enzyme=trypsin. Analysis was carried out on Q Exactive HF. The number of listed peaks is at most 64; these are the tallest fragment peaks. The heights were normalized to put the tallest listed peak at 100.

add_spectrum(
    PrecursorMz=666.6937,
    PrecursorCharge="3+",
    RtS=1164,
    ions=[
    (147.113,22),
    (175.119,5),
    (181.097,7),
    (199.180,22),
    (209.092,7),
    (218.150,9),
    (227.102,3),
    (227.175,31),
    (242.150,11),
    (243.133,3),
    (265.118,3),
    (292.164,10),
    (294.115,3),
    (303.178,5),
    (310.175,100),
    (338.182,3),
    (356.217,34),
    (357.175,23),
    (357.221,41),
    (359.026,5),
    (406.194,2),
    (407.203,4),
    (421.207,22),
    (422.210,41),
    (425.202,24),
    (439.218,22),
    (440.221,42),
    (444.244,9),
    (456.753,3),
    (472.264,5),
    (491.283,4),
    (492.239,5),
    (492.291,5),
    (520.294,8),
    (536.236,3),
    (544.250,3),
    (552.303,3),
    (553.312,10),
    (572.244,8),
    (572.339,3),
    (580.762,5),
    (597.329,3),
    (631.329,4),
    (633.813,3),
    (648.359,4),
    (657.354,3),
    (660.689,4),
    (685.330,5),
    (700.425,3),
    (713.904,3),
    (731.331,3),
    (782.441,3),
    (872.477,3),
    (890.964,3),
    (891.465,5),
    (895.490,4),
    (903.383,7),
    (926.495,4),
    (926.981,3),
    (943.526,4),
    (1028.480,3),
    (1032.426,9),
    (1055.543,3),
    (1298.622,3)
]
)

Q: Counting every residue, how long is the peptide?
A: 18 residues.

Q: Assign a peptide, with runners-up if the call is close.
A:
1) [Gln->pyro-Glu]-QPPEHLKLEAGDKKPEAK (0.99)

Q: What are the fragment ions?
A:
y(1) 147.113
y(2) 218.150
y(4) 444.244
y(5) 572.339
y(6) 700.425
y(8) 872.477
y(9) 943.526
y(9) 2+ 472.264
y(13) 2+ 713.904
y(14) 2+ 782.441
y(16) 2+ 895.490
y(16) 3+ 597.329
b(2) 209.092
b(5) 572.244
b(6) 685.330
b(8) 926.495
b(9) 1055.543
b(12) 1298.622
b(16) 2+ 890.964
y(12)-H2O 2+ 648.359
a(2) 181.097
a(5) 544.250
parent-H2O 3+ 660.689
b(16) 2+ isotope 891.465